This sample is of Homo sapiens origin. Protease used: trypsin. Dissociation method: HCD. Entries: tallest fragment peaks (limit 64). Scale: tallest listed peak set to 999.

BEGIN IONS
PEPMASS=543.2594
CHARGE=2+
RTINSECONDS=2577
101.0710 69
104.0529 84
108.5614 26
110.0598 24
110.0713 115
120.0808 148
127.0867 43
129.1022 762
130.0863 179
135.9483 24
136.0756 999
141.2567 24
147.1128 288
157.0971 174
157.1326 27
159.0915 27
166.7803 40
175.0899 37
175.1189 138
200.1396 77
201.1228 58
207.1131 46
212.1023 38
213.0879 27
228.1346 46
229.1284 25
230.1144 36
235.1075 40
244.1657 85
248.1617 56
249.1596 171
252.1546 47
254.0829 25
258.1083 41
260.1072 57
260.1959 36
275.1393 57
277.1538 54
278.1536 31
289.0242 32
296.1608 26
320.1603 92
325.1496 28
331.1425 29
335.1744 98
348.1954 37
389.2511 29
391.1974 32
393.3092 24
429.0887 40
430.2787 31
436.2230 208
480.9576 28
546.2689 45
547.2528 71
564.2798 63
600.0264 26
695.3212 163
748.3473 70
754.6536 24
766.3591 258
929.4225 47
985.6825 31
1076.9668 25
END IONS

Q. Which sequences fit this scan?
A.
1. (+43.01)-LYAMQTGMK 99%

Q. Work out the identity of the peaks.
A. {"Y immonium": 136.08, "a1": 129.10, "y1": 147.11, "y7": 766.36, "y4": 436.22, "y1-NH3": 130.09, "b1": 157.10, "y6": 695.32, "y3": 335.17, "b2": 320.16, "M immonium": 104.05, "y5-NH3": 547.25, "y7-H2O": 748.35, "Q immonium": 101.07, "y5": 564.28, "int(MQ)": 260.11, "y8": 929.42, "int(YA-CO)": 207.11, "y5-H2O": 546.27, "int(YA)": 235.11, "int(QT-H2O)": 212.10, "int(QT)": 230.11, "b3": 391.20, "y2": 278.15, "int(AMQ)": 331.14}

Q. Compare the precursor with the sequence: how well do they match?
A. The error is -0.3 ppm, given a calculated m/z of 543.2595.

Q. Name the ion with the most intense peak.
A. The annotation at m/z 136.0756 is Y immonium, which stands for the immonium ion of tyrosine.